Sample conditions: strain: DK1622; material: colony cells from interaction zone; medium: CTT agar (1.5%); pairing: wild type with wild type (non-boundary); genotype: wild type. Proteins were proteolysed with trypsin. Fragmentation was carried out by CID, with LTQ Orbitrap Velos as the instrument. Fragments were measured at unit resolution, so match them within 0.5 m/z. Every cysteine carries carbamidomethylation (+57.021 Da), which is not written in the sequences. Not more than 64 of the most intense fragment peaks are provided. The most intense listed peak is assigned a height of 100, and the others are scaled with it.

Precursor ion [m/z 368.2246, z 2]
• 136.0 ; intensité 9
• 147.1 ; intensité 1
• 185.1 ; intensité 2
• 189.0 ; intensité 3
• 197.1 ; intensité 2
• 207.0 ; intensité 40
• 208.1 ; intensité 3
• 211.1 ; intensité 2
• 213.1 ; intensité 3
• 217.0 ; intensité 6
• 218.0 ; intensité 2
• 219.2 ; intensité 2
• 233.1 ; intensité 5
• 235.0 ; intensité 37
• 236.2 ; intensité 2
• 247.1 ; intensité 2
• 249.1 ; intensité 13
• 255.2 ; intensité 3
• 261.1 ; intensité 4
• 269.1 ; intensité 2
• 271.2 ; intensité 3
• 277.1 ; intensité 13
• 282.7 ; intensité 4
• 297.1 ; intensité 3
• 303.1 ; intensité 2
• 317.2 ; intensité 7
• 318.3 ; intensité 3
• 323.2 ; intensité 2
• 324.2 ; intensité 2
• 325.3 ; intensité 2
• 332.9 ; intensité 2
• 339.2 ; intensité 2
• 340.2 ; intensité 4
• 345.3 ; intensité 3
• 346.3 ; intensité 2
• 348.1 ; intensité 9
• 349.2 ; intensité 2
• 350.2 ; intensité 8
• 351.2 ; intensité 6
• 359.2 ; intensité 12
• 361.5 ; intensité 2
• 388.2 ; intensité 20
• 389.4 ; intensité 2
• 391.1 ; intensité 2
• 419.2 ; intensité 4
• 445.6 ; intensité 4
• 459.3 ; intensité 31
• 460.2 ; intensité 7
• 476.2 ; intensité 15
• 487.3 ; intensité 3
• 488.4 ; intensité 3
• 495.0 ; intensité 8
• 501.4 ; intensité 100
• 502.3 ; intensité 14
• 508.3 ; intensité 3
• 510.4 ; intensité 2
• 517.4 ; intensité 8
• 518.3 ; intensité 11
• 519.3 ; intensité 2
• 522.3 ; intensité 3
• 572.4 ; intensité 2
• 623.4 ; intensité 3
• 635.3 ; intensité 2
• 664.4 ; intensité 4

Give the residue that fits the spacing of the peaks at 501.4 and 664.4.
A difference of 163.0 is observed; it matches tyrosine (Y), residue mass 163.1.

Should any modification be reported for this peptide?
No, there is none to report.

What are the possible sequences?
AYIAGLK
Match probability: 99%
Alternative assignments: none found

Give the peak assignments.
mz,ion
147.1,y1
317.2,y3
388.2,y4
501.4,y5
664.4,y6
235.0,b2
348.1,b3
419.2,b4
476.2,b5
217.0,b2-H2O
207.0,a2
359.2,precursor-H2O(2+)
136.0,imm Y
389.4,y4 M+1
502.3,y5 M+1

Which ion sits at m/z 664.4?
At m/z 664.4: y6, corresponding to the last 6 residues (YIAGLK), charge 1+.

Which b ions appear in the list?
b2, b3, b4 and b5.